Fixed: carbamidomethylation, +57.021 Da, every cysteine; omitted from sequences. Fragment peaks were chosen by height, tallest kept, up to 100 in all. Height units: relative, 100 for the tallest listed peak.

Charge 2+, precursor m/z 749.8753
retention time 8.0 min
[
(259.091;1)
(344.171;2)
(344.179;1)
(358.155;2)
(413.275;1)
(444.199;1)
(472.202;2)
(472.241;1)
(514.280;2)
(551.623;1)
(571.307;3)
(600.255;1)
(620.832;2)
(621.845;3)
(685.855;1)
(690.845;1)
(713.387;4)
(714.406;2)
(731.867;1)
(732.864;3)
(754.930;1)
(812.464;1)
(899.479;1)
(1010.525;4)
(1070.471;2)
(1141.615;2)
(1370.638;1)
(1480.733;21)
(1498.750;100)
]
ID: EEVNQSVATEHKK - 99%
Modified residues: none | Calculated mass: 1497.7423 Da | Precursor error: -4.2 ppm | Matched intensity: 76% | Taxon: Flavobacterium johnsoniae | Measured neutral mass: 1497.736 Da | Order not shown by the fragments: A8-K13
Explained peaks: b2 at 259.09, b3 at 358.16, b4 at 472.20, y9^2 at 514.28, y10^2 at 571.31, b5 at 600.26, y11^2 at 620.83, y6 at 713.39, y7 at 812.46, y8 at 899.48, y9-17 at 1010.53, b10-17 at 1070.47, y10 at 1141.62, precursor at 1498.75

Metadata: The sample under study is from Flavobacterium johnsoniae. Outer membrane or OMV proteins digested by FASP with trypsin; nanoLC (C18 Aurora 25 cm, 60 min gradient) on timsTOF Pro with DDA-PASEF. Digest: trypsin. The mass spectrometer was timsTOF Pro.